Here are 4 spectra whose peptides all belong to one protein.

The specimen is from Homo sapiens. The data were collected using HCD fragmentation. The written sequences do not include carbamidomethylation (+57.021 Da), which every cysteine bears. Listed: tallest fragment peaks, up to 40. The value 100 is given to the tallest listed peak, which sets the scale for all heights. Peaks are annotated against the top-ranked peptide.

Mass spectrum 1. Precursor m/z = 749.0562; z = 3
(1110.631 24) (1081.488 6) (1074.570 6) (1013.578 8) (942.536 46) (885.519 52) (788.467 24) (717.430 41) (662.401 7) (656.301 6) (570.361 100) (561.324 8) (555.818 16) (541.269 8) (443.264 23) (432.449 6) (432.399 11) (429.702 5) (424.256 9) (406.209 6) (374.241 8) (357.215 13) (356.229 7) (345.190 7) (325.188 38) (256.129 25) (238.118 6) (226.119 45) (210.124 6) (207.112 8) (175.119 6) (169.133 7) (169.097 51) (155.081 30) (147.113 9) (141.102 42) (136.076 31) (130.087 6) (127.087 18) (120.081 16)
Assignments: {"147.113": "y(1)", "374.241": "y(3)", "570.361": "y(5)", "717.430": "y(6)", "788.467": "y(7)", "885.519": "y(8)", "443.264": "y(8)²⁺", "942.536": "y(9)", "1013.578": "y(10)", "1110.631": "y(11)", "555.818": "y(11)²⁺", "155.081": "b(2)", "256.129": "b(3)", "130.087": "y(1)-NH3", "356.229": "y(3)-H2O", "357.215": "y(3)-NH3", "238.118": "b(3)-H2O", "406.209": "b(5)-H2O", "656.301": "b(7)-H2O", "127.087": "a(2)", "141.102": "int(PA-CO)", "169.097": "int(PA)", "226.119": "int(PAG)", "325.188": "int(PVQ)", "424.256": "int(PVQV)", "120.081": "imm F", "136.076": "imm Y"}
Assignment: GPTPASYTTASTPAGPAFPVQVK
Est. probability: 0.99

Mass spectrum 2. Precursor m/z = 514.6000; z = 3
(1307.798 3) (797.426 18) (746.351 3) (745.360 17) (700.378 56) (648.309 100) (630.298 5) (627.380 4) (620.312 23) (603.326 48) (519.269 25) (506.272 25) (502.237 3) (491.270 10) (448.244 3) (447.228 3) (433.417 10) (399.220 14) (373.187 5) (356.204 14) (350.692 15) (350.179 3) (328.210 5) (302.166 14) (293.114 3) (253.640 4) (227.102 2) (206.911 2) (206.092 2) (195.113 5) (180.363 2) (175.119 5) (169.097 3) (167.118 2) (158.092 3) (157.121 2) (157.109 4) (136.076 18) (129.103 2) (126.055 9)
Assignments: {"175.119": "y(1)", "506.272": "y(4)", "253.640": "y(4)²⁺", "603.326": "y(5)", "302.166": "y(5)²⁺", "700.378": "y(6)", "350.692": "y(6)²⁺", "797.426": "y(7)", "399.220": "y(7)²⁺", "356.204": "b(3)", "519.269": "b(4)", "648.309": "b(5)", "745.360": "b(6)", "373.187": "b(6)²⁺", "157.109": "y(1)-H2O", "158.092": "y(1)-NH3", "620.312": "y(11)-H2O²⁺", "502.237": "b(4)-NH3", "630.298": "b(5)-H2O", "328.210": "a(3)", "491.270": "a(4)", "167.118": "int(PP-CO)", "169.097": "int(PA)", "195.113": "int(PP)", "227.102": "int(EP)", "293.114": "int(YE)", "136.076": "imm Y"}
Assignment: RQAYEPPPPPAYR
Est. probability: 0.99

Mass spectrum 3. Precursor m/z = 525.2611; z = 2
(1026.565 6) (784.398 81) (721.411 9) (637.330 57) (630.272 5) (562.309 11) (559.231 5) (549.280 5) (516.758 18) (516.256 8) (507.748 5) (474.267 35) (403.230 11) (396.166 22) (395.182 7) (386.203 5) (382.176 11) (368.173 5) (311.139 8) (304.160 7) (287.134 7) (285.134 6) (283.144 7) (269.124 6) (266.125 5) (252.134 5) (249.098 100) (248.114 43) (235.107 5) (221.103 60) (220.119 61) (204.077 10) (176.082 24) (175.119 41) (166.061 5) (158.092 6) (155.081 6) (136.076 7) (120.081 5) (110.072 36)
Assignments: {"175.119": "y(1)", "304.160": "y(2)", "403.230": "y(3)", "474.267": "y(4)", "637.330": "y(5)", "784.398": "y(6)", "266.125": "b(2)", "158.092": "y(1)-NH3", "287.134": "y(2)-NH3", "386.203": "y(3)-NH3", "248.114": "b(2)-H2O", "249.098": "b(2)-NH3", "395.182": "b(3)-H2O", "396.166": "b(3)-NH3", "559.231": "b(4)-NH3", "630.272": "b(5)-NH3", "516.256": "precursor-H2O²⁺", "235.107": "int(YA)", "283.144": "int(FY-CO)", "285.134": "int(HF)", "311.139": "int(FY)", "382.176": "int(FYA)", "110.072": "imm H", "120.081": "imm F", "136.076": "imm Y"}
Assignment: QHFYAVER
Est. probability: 0.99

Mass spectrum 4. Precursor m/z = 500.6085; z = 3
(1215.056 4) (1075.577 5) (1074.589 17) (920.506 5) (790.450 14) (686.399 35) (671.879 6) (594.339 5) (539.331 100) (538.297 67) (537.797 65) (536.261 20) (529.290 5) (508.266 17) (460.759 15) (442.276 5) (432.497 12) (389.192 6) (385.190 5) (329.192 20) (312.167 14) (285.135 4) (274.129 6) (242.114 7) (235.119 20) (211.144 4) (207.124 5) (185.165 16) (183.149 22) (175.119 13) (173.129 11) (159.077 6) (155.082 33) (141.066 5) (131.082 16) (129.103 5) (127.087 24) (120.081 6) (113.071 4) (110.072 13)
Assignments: {"175.119": "y(1)", "329.192": "y(3)", "442.276": "y(4)", "539.331": "y(5)", "686.399": "y(6)", "920.506": "y(8)", "460.759": "y(8)²⁺", "1074.589": "y(10)", "537.797": "y(10)²⁺", "594.339": "y(11)²⁺", "159.077": "b(2)", "312.167": "y(3)-NH3", "141.066": "b(2)-H2O", "131.082": "a(2)", "127.087": "int(GP-CO)", "155.082": "int(GP)", "183.149": "int(PL-CO)", "207.124": "int(PH-CO)", "211.144": "int(PL)", "235.119": "int(PH)", "242.114": "int(SGP)", "285.135": "int(HF)", "389.192": "int(PGPH)", "536.261": "int(PGPHF)", "110.072": "imm H", "120.081": "imm F", "538.297": "y(10)²⁺ iso1"}
Assignment: ASGPLPGPHFPLPGR
Est. probability: 0.99

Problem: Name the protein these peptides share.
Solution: Thyroid receptor-interacting protein 6 (TRIP6, Q15654).

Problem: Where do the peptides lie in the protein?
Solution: RQAYEPPPPPAYR (120-132), GPTPASYTTASTPAGPAFPVQVK (151-173), ASGPLPGPHFPLPGR (191-205), QHFYAVER (317-324).

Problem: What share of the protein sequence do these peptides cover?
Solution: 12% (59 of 476 residues).